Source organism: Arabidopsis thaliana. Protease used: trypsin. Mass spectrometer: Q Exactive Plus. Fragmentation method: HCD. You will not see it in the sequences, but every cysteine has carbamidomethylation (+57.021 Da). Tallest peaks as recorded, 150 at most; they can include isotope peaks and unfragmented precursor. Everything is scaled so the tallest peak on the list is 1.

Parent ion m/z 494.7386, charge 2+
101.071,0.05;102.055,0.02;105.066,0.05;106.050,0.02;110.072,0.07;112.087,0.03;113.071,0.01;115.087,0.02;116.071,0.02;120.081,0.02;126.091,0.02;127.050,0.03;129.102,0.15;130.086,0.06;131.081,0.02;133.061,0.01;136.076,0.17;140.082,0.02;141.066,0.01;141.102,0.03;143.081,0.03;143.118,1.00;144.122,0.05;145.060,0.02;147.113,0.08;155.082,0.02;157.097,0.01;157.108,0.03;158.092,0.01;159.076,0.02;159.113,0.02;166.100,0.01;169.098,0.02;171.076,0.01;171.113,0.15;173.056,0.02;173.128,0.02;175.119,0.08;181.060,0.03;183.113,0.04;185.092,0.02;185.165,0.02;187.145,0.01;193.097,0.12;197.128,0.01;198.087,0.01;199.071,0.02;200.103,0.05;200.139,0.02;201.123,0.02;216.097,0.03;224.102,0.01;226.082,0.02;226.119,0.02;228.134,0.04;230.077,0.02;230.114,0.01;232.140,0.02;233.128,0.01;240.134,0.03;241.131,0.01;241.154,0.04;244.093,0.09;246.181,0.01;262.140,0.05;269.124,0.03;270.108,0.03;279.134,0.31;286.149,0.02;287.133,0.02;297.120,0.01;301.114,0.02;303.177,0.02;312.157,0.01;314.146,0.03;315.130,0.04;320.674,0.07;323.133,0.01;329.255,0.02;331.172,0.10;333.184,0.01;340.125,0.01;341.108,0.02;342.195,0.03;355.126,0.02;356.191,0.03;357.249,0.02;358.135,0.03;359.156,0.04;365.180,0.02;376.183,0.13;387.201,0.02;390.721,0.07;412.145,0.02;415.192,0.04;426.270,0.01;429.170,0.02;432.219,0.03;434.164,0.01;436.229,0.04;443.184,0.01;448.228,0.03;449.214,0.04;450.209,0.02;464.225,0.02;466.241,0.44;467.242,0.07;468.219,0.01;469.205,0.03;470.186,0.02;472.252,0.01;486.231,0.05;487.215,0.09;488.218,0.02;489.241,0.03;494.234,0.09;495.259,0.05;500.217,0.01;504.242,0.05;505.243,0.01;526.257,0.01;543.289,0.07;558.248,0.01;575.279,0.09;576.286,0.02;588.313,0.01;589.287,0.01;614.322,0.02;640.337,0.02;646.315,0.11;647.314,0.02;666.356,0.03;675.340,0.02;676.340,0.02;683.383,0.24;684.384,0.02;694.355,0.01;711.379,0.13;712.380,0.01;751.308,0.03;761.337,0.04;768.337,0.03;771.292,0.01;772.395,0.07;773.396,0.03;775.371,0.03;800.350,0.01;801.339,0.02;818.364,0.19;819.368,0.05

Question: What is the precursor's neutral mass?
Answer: (m/z − 1.00728) × 2 = 987.463 Da.

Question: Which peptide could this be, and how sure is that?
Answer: GIGDAAQNDK
Confidence in the match: 0.99

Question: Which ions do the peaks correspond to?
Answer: 143.118 a2+, 279.134 y5-H2O++, 818.364 y8+, 171.113 b2+, 129.102 y1-H2O+, 376.183 y3+, 646.315 y6+, 575.279 y5+, 487.215 y4-NH3+, 244.093 internal GDA, 147.113 y1+, 130.086 y1-NH3+, 486.231 y4-H2O+, 101.071 immonium Q, 262.140 y2+, 504.242 y4+, 144.122 a2+ 13C, 200.103 internal AQ, 819.368 y8+ 13C, 315.130 internal GDAA, 359.156 y3-NH3+, 761.337 y7+, 228.134 b3+, 314.146 internal AQN, 143.081 internal AA, 358.135 internal QND, 115.087 internal AA-CO, 647.314 y6+ 13C, 145.060 internal GD-CO, 801.339 y8-NH3+, 488.218 y4-NH3+ 13C, 230.077 internal ND, 576.286 y5+ 13C, 429.170 internal AQND, 173.056 internal GD, 200.139 a3+, 505.243 y4+ 13C, 558.248 y5-NH3+, 800.350 y8-H2O+

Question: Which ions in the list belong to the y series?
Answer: y1, y2, y3, y4, y5, y6, y7 and y8.

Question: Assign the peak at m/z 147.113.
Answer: The identity of the m/z 147.113 peak is y1+: the last residue (K), charge 1+.